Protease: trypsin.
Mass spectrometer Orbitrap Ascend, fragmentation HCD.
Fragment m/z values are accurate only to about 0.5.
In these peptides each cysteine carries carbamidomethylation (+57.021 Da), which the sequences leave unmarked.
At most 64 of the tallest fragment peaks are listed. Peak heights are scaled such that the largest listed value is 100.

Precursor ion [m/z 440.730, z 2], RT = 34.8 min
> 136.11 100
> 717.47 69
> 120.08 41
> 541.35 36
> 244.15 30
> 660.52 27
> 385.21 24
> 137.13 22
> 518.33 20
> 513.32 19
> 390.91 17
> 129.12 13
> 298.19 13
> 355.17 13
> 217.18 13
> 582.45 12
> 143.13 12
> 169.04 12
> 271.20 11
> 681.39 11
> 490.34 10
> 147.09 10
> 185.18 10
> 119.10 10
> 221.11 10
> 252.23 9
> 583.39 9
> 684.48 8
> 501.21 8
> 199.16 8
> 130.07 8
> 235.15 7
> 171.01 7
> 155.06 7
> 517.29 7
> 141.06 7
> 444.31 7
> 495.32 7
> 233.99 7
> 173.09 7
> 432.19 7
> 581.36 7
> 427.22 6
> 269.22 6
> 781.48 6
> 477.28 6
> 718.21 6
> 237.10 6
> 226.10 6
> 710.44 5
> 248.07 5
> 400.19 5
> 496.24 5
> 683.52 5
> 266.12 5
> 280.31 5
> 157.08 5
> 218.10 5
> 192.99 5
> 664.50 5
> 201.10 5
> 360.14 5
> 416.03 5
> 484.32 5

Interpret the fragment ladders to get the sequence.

For precursor m/z 440.730 and charge 2+: neutral mass 879.445 Da.

y series, read from the C-terminus, starting from water plus a proton (19.018):
y? 185.18: +166.16 = an open gap
y? 298.19: +113.01 = L/I
y? 385.21: +87.02 = S
y? 513.32: +128.11 = K/Q
y? 660.52: +147.20 = F
y? 717.47: +56.95 = G
Difference between MH+ and the last y ion: 162.98 = Y

These steps get as far as YGF(K/Q)SL(166.16 Da), leaving the gaps open. I and L are not distinguished.

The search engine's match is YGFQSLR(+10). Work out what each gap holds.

The gap of 166.16 is R(+10), calculated 166.109.
The peptide's calculated mass is 879.448 Da.

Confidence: 99%
Peak assignments: imm F = 120.08 | y1 = 185.18 | b2 = 221.11 | y2-H2O = 280.31 | y2 = 298.19 | y3 = 385.21 | y4-H2O = 495.32 | y4 = 513.32 | y5 = 660.52 | y6 = 717.47